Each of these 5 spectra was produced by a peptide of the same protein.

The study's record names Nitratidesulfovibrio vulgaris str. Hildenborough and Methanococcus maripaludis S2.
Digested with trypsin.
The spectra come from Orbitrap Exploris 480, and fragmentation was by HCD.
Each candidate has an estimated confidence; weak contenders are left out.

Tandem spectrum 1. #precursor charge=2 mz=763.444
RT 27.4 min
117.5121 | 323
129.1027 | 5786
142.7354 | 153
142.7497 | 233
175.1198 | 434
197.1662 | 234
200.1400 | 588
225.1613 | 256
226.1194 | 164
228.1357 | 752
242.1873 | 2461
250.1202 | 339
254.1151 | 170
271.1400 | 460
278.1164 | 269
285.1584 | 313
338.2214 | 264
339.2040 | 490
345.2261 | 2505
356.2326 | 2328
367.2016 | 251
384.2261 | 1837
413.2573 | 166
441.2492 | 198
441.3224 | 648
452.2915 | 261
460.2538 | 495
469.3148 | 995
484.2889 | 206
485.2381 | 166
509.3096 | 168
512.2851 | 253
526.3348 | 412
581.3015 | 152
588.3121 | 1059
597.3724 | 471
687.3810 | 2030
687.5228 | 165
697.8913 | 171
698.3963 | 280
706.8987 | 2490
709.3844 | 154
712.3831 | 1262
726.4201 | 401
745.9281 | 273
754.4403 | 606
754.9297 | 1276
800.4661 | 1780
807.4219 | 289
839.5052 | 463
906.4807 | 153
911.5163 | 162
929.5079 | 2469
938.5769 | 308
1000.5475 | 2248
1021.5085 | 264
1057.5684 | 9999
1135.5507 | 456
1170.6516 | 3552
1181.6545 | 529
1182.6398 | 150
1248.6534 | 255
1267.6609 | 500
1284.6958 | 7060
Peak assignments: 175.1198: y1, 200.1400: internal-NL-28, 225.1613: b2-17, 228.1357: internal-NL, 242.1873: b2, 285.1584: internal-NLG, 338.2214: b3-18, 339.2040: b3-17, 345.2261: y3, 356.2326: b3, 441.3224: a4, 452.2915: b4-17, 460.2538: y4, 469.3148: b4, 509.3096: b5-17, 526.3348: b5, 588.3121: y5, 597.3724: b6, 687.3810: y6, 697.8913: y13-18(2+), 698.3963: y13-18(2+) iso1, 706.8987: y13(2+), 709.3844: b7-17, 726.4201: b7, 754.4403: precursor-18(2+), 754.9297: precursor-17(2+), 800.4661: y7, 839.5052: b8, 929.5079: y8, 938.5769: b9, 1000.5475: y9, 1057.5684: y10, 1170.6516: y11, 1181.6545: b11, 1267.6609: y12-17, 1284.6958: y12
Peptide call: LKNLGAEIVQDGLR
Estimated confidence: 99%
Other possibilities: -

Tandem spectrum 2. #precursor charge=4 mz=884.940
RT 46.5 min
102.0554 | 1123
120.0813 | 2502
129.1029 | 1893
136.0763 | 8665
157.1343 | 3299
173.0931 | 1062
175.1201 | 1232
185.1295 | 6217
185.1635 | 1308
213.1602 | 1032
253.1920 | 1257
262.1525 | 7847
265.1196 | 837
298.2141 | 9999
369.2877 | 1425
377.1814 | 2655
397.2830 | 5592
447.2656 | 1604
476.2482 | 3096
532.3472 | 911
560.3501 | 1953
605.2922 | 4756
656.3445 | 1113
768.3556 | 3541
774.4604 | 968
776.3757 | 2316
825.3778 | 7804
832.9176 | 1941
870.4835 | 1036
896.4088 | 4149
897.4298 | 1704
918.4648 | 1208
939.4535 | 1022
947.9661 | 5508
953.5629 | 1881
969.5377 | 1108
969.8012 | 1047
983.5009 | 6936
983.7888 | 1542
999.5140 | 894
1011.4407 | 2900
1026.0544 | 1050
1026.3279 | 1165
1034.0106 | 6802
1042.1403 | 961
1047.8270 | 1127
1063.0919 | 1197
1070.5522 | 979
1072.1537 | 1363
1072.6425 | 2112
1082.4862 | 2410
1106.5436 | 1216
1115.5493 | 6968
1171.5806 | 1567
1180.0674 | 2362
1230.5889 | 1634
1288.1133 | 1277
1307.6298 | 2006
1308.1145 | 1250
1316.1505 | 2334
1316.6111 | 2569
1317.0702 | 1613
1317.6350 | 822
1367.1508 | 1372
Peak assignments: 102.0554: immonium E, 136.0763: immonium Y, 157.1343: a2, 173.0931: internal-TA, 175.1201: y1, 185.1295: b2, 213.1602: internal-IV, 262.1525: y2, 265.1196: internal-YT, 298.2141: b3, 369.2877: a4, 377.1814: y3, 397.2830: b4, 476.2482: y4, 560.3501: b5, 605.2922: y5, 768.3556: y6, 776.3757: y14(2+), 825.3778: y7, 832.9176: y15(2+), 896.4088: y8, 939.4535: y17-17(2+), 947.9661: y17(2+), 1011.4407: y9, 1034.0106: y19(2+), 1082.4862: y10, 1106.5436: y20-18(2+), 1115.5493: y20(2+), 1171.5806: b22(2+), 1180.0674: y21(2+), 1230.5889: y22(2+)
Peptide call: ALIVYGSTTGNTEYTAETIARELADAGYEVDSR
Estimated confidence: 99%
Other possibilities: -

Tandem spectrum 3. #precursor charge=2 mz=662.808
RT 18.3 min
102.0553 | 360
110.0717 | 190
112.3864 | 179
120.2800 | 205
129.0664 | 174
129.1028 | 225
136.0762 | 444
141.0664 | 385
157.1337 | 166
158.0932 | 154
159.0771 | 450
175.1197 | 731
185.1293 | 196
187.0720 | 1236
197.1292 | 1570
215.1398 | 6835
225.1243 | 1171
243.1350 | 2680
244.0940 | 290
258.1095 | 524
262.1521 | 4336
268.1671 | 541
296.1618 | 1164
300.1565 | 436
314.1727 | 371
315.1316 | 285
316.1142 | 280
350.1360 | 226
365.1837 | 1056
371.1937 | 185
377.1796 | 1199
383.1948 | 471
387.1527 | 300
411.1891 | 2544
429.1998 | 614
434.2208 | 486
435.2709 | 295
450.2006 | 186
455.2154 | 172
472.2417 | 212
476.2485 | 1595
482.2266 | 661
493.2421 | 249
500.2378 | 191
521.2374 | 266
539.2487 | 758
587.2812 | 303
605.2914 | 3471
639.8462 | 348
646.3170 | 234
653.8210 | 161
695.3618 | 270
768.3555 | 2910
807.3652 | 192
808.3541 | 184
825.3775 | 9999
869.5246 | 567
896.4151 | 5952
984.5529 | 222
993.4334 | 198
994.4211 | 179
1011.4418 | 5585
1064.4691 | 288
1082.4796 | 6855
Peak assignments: 102.0553: a1, 129.0664: internal-AG, 136.0762: immonium Y, 157.1337: internal-LA-28, 158.0932: y1-17, 159.0771: internal-AD-28, 175.1197: y1, 185.1293: internal-LA, 187.0720: internal-AD, 215.1398: a2, 225.1243: b2-18, 243.1350: b2, 244.0940: internal-DAG, 258.1095: internal-ADA, 262.1521: y2, 296.1618: b3-18, 300.1565: internal-LAD, 314.1727: b3, 315.1316: internal-ADAG, 350.1360: internal-GYE, 371.1937: internal-LADA, 377.1796: y3, 411.1891: b4-18, 429.1998: b4, 472.2417: a5, 476.2485: y4, 482.2266: b5-18, 500.2378: b5, 539.2487: b6-18, 587.2812: y5-18, 605.2914: y5, 768.3555: y6, 807.3652: y7-18, 808.3541: y7-17, 825.3775: y7, 896.4151: y8, 993.4334: y9-18, 994.4211: y9-17, 1011.4418: y9, 1064.4691: y10-18, 1082.4796: y10
Peptide call: ELADAGYEVDSR
Estimated confidence: 99%
Other possibilities: -

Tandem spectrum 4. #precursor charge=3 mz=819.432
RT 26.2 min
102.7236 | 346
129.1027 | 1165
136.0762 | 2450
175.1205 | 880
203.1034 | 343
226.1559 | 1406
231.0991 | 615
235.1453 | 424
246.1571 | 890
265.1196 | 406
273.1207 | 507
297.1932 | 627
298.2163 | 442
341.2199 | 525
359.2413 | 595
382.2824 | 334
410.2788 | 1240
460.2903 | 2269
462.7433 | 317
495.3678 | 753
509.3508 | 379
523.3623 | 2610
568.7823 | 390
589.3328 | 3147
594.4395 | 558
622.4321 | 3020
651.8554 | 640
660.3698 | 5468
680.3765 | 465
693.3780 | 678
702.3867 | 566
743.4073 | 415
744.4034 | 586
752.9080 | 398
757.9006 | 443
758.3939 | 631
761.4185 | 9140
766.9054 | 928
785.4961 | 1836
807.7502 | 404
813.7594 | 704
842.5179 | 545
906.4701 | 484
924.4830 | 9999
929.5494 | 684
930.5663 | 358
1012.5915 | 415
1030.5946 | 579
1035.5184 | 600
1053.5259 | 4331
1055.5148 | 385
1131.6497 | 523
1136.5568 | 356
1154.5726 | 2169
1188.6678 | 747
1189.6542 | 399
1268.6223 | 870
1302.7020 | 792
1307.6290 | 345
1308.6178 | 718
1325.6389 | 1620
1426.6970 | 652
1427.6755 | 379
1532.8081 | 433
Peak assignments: 136.0762: immonium Y, 175.1205: y1, 203.1034: internal-TT, 226.1559: b2, 231.0991: internal-TE, 246.1571: y2, 265.1196: internal-YT, 273.1207: internal-TGN, 297.1932: b3, 298.2163: internal-ALI, 359.2413: y3, 382.2824: a4, 410.2788: b4, 460.2903: y4, 462.7433: y8(2+), 495.3678: a5, 523.3623: b5, 568.7823: y10-18(2+), 589.3328: y5, 594.4395: a6, 622.4321: b6, 651.8554: b13(2+), 660.3698: y6, 693.3780: b14-18(2+), 702.3867: b14(2+), 743.4073: y7-18, 757.9006: b15-18(2+), 758.3939: b15-17(2+), 761.4185: y7, 766.9054: b15(2+), 785.4961: b7, 813.7594: precursor-17(3+), 842.5179: b8, 906.4701: y8-18, 924.4830: y8, 929.5494: b9, 1012.5915: b10-18, 1030.5946: b10, 1035.5184: y9-18, 1053.5259: y9, 1131.6497: b11, 1136.5568: y10-18, 1154.5726: y10, 1188.6678: b12, 1268.6223: y11, 1302.7020: b13, 1307.6290: y12-18, 1308.6178: y12-17, 1325.6389: y12, 1426.6970: y13, 1532.8081: b15
Peptide call: PKALIVYGSTTGNTEYTAETIAR
Estimated confidence: 99%
Other possibilities: -

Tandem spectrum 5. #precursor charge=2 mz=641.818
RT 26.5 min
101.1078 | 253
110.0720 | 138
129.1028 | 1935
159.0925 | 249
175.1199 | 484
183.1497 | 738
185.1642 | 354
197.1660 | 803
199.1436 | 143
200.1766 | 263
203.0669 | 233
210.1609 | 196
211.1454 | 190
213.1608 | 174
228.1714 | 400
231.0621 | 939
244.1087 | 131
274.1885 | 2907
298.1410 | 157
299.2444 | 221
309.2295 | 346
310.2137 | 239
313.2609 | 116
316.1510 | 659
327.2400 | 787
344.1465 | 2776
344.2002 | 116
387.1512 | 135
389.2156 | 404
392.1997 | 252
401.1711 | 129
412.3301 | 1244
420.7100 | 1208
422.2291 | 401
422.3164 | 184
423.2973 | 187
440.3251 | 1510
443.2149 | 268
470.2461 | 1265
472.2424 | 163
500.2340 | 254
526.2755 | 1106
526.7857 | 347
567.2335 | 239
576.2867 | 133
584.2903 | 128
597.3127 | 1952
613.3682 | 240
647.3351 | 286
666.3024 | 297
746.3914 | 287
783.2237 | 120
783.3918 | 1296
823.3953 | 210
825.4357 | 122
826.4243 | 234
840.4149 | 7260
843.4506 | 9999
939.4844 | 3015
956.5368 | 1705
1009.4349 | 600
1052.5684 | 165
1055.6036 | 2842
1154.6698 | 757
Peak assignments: 110.0720: immonium H, 159.0925: immonium W, 175.1199: y1, 185.1642: internal-IV-28, 203.0669: a2, 213.1608: internal-IV, 231.0621: b2, 244.1087: internal-GW, 274.1885: y2, 316.1510: a3, 344.1465: b3, 389.2156: y3, 392.1997: y6(2+), 420.7100: y7(2+), 443.2149: b4, 470.2461: y8(2+), 472.2424: a5, 500.2340: b5, 526.2755: y4, 526.7857: y9(2+), 597.3127: y5, 783.3918: y6, 823.3953: y7-17, 840.4149: y7, 939.4844: y8, 1009.4349: b9, 1052.5684: y9
Peptide call: DDIVGWAHDVR
Estimated confidence: 99%
Other possibilities: -
Likely co-fragmented peptide: KVVIPVAGWGTR (2+), giving 228.1714: b2, 327.2400: b3, 440.3251: b4, 576.2867: y5, 843.4506: y8, 956.5368: y9, 1055.6036: y10, 1154.6698: y11

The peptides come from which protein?
Flavodoxin (DVU_2680, P00323, Nitratidesulfovibrio vulgaris).

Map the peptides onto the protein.
PKALIVYGSTTGNTEYTAETIAR (2-24), ALIVYGSTTGNTEYTAETIARELADAGYEVDSR (4-36), ELADAGYEVDSR (25-36), LKNLGAEIVQDGLR (112-125), DDIVGWAHDVR (135-145).

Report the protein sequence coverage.
Coverage 41% (60/148 residues).